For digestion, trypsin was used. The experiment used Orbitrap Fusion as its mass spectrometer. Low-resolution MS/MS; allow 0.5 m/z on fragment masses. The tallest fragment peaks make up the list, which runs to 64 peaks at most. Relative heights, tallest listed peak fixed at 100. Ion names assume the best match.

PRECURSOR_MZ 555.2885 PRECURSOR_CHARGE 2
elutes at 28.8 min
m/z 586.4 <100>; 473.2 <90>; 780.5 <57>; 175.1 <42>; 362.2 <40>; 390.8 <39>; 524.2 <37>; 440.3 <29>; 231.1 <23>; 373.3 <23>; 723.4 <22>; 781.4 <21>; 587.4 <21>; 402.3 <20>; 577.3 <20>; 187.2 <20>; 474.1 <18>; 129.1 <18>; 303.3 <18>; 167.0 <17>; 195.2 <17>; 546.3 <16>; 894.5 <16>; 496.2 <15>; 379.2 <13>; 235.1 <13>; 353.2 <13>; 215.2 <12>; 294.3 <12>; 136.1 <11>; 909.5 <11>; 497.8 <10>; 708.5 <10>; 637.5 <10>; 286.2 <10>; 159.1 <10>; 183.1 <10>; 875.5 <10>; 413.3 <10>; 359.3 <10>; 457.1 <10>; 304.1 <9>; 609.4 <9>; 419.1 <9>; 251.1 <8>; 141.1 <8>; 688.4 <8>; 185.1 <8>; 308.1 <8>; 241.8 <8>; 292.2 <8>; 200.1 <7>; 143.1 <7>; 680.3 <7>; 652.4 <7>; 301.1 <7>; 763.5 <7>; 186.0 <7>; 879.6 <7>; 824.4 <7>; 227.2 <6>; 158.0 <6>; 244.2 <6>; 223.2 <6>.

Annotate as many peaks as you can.
158.0 y1-NH3, 175.1 y1, 231.1 b2, 303.3 y3, 362.2 y7²⁺, 390.8 y8²⁺, 402.3 y4, 440.3 y9²⁺, 473.2 y5, 474.1 y5+i, 497.8 y10²⁺, 524.2 b5, 546.3 prec-H2O²⁺, 586.4 y6, 587.4 y6+i, 609.4 a6, 680.3 a7, 708.5 b7, 723.4 y7, 763.5 y8-NH3, 780.5 y8, 781.4 y8+i, 879.6 y9

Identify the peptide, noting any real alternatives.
{"DDVGHLAVGAR": "99%"}

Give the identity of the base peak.
The ion observed at m/z 586.4 is y6. It represents the last 6 residues (LAVGAR), charge 1+.

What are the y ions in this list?
y1, y3, y4, y5, y6, y7, y8, y9 and y10.

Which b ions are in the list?
b2, b5 and b7.